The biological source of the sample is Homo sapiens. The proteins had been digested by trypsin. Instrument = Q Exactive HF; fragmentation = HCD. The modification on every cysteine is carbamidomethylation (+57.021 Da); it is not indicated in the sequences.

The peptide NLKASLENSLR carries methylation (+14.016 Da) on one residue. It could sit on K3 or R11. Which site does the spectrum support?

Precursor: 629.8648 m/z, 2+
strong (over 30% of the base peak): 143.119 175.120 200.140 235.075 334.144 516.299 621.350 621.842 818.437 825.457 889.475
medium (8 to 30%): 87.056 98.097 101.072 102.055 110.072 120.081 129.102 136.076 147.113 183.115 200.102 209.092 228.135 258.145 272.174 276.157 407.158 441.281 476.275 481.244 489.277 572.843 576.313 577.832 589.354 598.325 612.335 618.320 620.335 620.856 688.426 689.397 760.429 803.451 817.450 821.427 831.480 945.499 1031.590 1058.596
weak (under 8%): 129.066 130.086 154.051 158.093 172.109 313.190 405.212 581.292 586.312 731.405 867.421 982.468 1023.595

Modification site K3, peptide NLK[Methyl]ASLENSLR. Looking at y1+ at 175.120, y7+ at 818.437 and y8+ at 889.475, the match is with K3, not with R11.

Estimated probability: 0.90
Ions assigned: 87.056 = a1+; 102.055 = immonium E; 158.093 = y1-NH3+; 175.120 = y1+; 200.140 = a2+; 228.135 = b2+; 441.281 = b4+; 489.277 = y4+; 516.299 = y9++; 572.843 = y10++; 618.320 = y5+; 620.856 = p-H2O++; 621.350 = p-NH3++; 731.405 = y6+; 818.437 = y7+; 889.475 = y8+; 1031.590 = y9+